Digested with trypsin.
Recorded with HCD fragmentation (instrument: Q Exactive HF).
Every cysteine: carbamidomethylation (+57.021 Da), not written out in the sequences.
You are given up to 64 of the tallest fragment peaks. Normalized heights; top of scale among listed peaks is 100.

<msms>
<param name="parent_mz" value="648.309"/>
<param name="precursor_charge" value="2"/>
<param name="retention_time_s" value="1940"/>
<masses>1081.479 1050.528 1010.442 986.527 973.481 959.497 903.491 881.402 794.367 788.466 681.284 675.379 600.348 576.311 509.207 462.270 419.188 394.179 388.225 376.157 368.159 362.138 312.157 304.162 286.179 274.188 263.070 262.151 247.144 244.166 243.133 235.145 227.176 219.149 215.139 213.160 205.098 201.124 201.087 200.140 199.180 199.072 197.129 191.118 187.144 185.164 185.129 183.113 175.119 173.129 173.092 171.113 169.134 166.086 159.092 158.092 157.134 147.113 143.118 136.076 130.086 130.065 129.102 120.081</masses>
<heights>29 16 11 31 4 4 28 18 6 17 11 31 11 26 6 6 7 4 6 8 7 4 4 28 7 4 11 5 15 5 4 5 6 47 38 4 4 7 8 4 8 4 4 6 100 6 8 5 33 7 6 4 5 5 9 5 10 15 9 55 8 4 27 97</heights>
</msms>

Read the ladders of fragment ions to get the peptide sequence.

Neutral precursor mass: 1294.603 Da, from m/z 648.309 at charge 2+.

y fragments, read from the C-terminus, starting with one water and one proton (19.018):
y1 175.119: +156.101 = R
y2 304.162: +129.043 = E
y3 419.188: +115.026 = D
y5 681.284: +262.096 = possibly D + F, or M + M (order not shown)
y6 794.367: +113.083 = L/I
y7 881.402: +87.035 = S
y8 1010.442: +129.040 = E
y9 1081.479: +71.037 = A
Between the last y ion and the whole peptide (MH+): 214.13 = possibly L/I + T (order not shown)

b ions, from the N-terminus, starting at a proton (1.007):
b2 215.139: +214.132 = possibly L/I + T (order not shown)
b3 286.179: +71.040 = A

From these steps alone: (214.132 Da)AESL(262.096 Da)DER. Mass does not tell L from I, so L stands for either.

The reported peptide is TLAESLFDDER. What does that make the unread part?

Gap 214.132 -> TL (214.132)
Gap 262.096 -> FD (262.095)
Peptide mass: 1294.604 Da (calculated).

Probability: 99%
Peak assignments: y1 = 175.12, y2 = 304.16, y3 = 419.19, y5 = 681.28, y6 = 794.37, y7 = 881.40, y8 = 1010.44, y9 = 1081.48, b2 = 215.14, b3 = 286.18, y1-NH3 = 158.09, b2-H2O = 197.13, a2 = 187.14, int(LA-CO) = 157.13, int(AE-CO) = 173.09, int(SL-CO) = 173.13, int(SL-H2O) = 183.11, int(LA) = 185.13, int(AE) = 201.09, int(SL) = 201.12, F immonium = 120.08